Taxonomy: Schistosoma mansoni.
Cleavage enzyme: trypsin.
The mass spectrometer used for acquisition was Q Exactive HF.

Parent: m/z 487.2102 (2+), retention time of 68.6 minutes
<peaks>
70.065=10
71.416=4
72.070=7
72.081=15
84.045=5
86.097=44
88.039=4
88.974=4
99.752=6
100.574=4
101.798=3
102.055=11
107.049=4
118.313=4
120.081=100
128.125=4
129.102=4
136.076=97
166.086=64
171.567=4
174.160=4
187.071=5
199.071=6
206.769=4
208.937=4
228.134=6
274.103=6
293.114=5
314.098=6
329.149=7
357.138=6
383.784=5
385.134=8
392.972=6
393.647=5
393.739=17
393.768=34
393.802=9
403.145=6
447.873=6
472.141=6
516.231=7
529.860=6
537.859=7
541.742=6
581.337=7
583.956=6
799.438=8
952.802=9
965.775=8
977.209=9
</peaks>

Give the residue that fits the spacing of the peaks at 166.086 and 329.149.
Observed 163.063, residue mass 163.063, matched to tyrosine (Y).

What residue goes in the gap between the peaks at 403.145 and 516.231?
A gap of 113.086 fits leucine or isoleucine (L/I), residue mass 113.084.

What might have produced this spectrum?
ESDALEYF - 0.95

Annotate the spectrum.
84.045 [immonium E-H2O]; 86.097 [immonium L/I]; 88.039 [immonium D]; 102.055 [a(1)]; 120.081 [immonium F]; 136.076 [immonium Y]; 166.086 [y(1)]; 187.071 [internal-DA]; 199.071 [b(2)-H2O]; 274.103 [internal-SDA]; 293.114 [internal-EY]; 314.098 [b(3)-H2O]; 329.149 [y(2)]; 385.134 [b(4)-H2O]; 403.145 [b(4)]; 516.231 [b(5)]

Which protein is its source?
Cysteine protease inhibitor (Cys, Q7YW72), residues 94 to 101.